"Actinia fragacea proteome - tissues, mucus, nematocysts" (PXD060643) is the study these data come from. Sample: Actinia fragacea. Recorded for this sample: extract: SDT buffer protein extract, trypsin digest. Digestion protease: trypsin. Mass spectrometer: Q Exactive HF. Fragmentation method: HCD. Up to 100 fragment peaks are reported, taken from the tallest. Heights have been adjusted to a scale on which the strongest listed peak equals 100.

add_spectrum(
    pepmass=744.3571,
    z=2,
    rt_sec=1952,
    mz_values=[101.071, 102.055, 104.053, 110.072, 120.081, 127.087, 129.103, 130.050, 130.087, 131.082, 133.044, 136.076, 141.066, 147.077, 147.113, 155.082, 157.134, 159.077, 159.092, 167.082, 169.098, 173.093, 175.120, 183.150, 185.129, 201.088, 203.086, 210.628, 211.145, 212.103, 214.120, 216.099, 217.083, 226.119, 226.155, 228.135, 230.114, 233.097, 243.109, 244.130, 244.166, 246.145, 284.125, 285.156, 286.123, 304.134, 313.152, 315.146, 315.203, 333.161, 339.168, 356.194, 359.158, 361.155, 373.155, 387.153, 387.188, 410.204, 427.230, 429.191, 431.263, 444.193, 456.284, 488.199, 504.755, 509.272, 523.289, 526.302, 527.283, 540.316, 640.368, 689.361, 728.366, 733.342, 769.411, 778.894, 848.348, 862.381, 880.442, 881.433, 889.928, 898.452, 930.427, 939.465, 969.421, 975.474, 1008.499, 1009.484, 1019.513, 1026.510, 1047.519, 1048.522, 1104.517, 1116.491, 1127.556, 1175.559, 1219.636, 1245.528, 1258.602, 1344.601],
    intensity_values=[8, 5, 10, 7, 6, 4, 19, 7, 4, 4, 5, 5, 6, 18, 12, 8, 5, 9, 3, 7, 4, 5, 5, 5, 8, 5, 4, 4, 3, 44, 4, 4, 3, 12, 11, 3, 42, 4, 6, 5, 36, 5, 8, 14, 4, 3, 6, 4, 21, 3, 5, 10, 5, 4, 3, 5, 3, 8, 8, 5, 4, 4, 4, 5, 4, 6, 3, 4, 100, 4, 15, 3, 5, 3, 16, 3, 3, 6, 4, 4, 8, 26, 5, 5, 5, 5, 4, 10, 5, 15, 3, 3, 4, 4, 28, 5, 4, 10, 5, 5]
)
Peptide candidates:
1. ASAMTQEEIPDAPK, confident, 99%
Error: +1.5 ppm
Intensity explained: 63%
Cleavages seen: 11 of 13
Identified fragments:
101.071: imm Q
102.055: imm E
104.053: imm M
129.103: y1-H2O
130.087: y1-NH3
131.082: a2
141.066: b2-H2O
147.113: y1
159.077: b2
169.098: int(AP)
183.150: int(IP-CO)
203.086: int(AM)
211.145: int(IP)
212.103: b3-H2O
226.155: y2-H2O
230.114: b3
233.097: int(MT)
244.166: y2
284.125: int(PDA)
286.123: int(AMT-H2O)
304.134: int(AMT)
315.203: y3
333.161: a4
359.158: int(TQE)
361.155: b4
387.153: int(QEE)
444.193: b5-H2O
488.199: int(TQEE)
504.755: y9-H2O++
509.272: y5-H2O
527.283: y5
640.368: y6
769.411: y7
848.348: b8
880.442: y8-H2O
881.433: y8-NH3
898.452: y8
1008.499: y9-H2O
1009.484: y9-NH3
1026.510: y9
1127.556: y10
1258.602: y11